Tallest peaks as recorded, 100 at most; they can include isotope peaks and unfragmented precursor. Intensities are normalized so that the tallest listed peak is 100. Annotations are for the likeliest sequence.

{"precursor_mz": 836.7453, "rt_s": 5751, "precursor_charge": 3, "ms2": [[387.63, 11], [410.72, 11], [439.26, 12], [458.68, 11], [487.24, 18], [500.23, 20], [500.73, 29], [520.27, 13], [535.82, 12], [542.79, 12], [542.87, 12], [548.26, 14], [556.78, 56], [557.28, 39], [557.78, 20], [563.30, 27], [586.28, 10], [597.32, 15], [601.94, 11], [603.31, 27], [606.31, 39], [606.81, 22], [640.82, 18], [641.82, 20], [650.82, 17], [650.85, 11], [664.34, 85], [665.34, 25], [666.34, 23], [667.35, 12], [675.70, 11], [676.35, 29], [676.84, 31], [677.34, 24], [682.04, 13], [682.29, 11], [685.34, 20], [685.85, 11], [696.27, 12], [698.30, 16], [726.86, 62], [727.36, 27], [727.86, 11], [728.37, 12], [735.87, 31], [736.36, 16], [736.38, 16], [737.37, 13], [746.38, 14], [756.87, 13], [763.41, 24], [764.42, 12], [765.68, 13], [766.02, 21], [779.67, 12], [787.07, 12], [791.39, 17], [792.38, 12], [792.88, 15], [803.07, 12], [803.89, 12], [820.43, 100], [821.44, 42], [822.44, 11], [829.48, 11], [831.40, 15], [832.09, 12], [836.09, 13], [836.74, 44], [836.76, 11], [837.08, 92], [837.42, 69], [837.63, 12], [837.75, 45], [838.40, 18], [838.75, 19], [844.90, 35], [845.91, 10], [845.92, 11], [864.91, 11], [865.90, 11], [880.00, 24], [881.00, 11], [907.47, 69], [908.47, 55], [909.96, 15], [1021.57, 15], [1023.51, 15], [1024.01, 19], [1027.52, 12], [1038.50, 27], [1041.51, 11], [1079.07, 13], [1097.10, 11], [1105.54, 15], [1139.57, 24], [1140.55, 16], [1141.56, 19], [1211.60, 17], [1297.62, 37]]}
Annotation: y4 at 563.30, y5 +T at 664.34, y6 +V at 763.41, y7 +G at 820.43, y7(2+) at 410.72, y8 +S at 907.47, y9 +M at 1038.50, y10 +T at 1139.57, y12 +SA at 1297.62, y19(2+) at 1023.51, y22(3+) +PTY at 803.07, b9(2+) at 500.23, b10(2+) +L at 556.78, b11 +V at 1211.60, b11(2+) at 606.31, b13(2+) +SA at 685.34, b14(2+) +T at 735.87, b16(2+) +MS at 844.90, y6-NH3 at 746.38, b10-NH3(2+) at 548.26, b12-H2O(2+) at 640.82, b13-H2O(2+) at 676.35, b13-NH3(2+) at 676.84, b14-H2O(2+) at 726.86, b15-H2O(2+) at 792.38, b15-NH3(2+) at 792.88, b17-NH3(2+) at 864.91, b10(2+) M+1 at 557.28, b10(2+) M+2 at 557.78, b11(2+) M+1 at 606.81, y5 M+1 at 665.34, b13-NH3(2+) M+1 at 677.34, b13(2+) M+1 at 685.85, b14-H2O(2+) M+1 at 727.36, b14-H2O(2+) M+2 at 727.86, b14-H2O(2+) M+3 at 728.37, y6 M+1 at 764.42, y7 M+1 at 821.44, y7 M+2 at 822.44, y8 M+1 at 908.47, y19(2+) M+1 at 1024.01
Candidates, best first:
* TPTYGDLNHLVSATMSGVTTC[+71.0371]LR [99%]
Chemical formula: C106H174N30O36S2
Monoisotopic mass: 2507.2148 Da
Error: -0.3 ppm
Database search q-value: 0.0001
Observed mass: 2507.214 Da
Residues the ladder does not order: P2-Y4, G5-H9, S12-A13, T20-R23

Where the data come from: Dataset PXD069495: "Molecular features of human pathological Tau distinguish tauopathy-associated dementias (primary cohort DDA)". Source species: Homo sapiens. Pathological Tau was isolated from post-mortem brains of people with different tauopathies (Alzheimer disease, familial AD, chronic traumatic encephalopathy, corticobasal degeneration, Pick's disease, progressive supranuclear palsy, dementia with Lewy bodies) and healthy controls to map disease-specific post-translational modifications. This subset holds data-dependent acquisition runs of sarkosyl-insoluble Tau fractions from Alzheimer disease and chronic traumatic encephalopathy cases. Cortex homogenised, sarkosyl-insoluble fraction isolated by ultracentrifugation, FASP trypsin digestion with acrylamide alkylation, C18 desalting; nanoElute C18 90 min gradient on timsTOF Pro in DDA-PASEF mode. Recorded for this sample: material: cerebral cortex; clinical group: Alzheimer disease; extract: sarkosyl-insoluble fraction. Protease: trypsin. Data acquired on timsTOF Pro.